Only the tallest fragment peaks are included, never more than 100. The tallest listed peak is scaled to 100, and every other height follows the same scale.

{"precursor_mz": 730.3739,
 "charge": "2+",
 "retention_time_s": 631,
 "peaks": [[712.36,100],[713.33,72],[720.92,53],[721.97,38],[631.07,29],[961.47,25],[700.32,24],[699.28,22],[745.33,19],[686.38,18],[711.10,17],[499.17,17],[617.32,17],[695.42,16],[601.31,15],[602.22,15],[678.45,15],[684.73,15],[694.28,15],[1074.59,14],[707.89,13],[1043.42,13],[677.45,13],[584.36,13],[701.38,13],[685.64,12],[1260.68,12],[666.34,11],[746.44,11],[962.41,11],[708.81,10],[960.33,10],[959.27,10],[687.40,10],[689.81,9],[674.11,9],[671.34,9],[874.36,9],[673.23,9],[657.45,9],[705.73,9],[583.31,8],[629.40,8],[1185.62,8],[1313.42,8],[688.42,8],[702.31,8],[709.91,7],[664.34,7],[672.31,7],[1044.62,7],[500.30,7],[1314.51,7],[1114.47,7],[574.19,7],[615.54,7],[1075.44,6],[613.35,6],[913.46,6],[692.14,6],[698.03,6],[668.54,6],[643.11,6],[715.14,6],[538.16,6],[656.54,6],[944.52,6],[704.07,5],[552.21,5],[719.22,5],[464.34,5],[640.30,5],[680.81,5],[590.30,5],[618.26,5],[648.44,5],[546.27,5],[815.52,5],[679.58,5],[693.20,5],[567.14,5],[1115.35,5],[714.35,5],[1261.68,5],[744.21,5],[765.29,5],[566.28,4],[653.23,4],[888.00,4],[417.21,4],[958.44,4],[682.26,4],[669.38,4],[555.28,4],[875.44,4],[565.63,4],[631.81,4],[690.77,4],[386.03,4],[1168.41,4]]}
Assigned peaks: 417.21 y4 | 546.27 y5 | 617.32 y6 | 745.33 y7 | 874.36 y8 | 961.47 y9 | 1074.59 y10 | 1260.68 y12 | 631.07 y12^2+ | 386.03 b4 | 499.17 b5 | 1043.42 b10 | 1114.47 b11 | 657.45 b13^2+ | 944.52 y9-17 | 1168.41 b12-17 | 720.92 p-18^2+ | 500.30 b5 iso1 | 618.26 y6 iso1 | 746.44 y7 iso1 | 875.44 y8 iso1 | 962.41 y9 iso1 | 1075.44 y10 iso1 | 1115.35 b11 iso1 | 1261.68 y12 iso1
Interpretation: AQGELSEKAEAAQK, almost certain
Formula: C60H102N18O24 | Calculated monoisotopic mass: 1458.7314 Da | Precursor error: +1.2 ppm | Measured neutral mass: 1458.733 Da | Residues whose order the peaks leave open: A1-Q2, G3-E4, A12-Q13

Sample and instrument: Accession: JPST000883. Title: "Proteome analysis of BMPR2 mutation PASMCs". The biological source of the sample is Mus musculus. Experimental condition: material: pulmonary artery smooth muscle cells; genotype: BMPR2 mutant, PERK conditional knockout; treatment: hypoxia. Protein cleavage by trypsin. Instrument for these spectra: Orbitrap Fusion ETD. Expect fragment mass errors of up to 0.5 m/z.